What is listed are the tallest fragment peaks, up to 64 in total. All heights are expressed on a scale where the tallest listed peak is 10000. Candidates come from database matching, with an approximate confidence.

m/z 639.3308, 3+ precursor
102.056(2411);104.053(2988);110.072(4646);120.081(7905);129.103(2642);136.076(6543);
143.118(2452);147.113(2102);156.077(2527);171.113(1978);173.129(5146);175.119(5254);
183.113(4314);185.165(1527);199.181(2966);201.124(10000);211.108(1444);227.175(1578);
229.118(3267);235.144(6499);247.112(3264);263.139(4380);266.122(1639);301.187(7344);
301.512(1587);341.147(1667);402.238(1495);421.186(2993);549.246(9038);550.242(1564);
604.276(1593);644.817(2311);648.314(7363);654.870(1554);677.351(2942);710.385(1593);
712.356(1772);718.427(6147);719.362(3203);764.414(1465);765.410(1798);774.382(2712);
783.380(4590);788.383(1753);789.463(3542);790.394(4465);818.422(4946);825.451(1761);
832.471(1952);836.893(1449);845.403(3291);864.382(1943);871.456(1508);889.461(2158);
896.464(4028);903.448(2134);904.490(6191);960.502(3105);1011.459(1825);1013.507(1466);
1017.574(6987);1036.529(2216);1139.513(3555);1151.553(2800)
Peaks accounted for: 147.11 y1 +K, 301.19 y3 +PG, 402.24 y4 +T, 719.36 y7 +TES, 790.39 y8 +A, 960.50 y10 +GL, 845.40 y18++, 227.18 b2 +IL, 712.36 b8, 825.45 b9 +L, 1013.51 b11 +MG, 129.10 y1-H2O, 836.89 y18-NH3++, 199.18 a2, 102.06 Imm-E, 104.05 Imm-M
Best hit: ILGEGNAGLMGLATESTPGK
ID confidence: very high, 99%
Chemical formula: C81H138N22O29S
Monoisotopic mass: 1914.9721 Da
Precursor error: -0.8 ppm
Matched intensity: 20%
Bond coverage: 10 of 19
Protein match: Bromodomain-containing protein 2 (BRD2, A0A8V0XJ66)
Residues: 11-30
Residues the ladder does not order: G3-G8, T14-S16, P18-G19

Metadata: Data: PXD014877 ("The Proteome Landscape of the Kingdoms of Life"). The peptides come from proteins digested with trypsin. MS2 spectra: HCD, acquired on Q Exactive.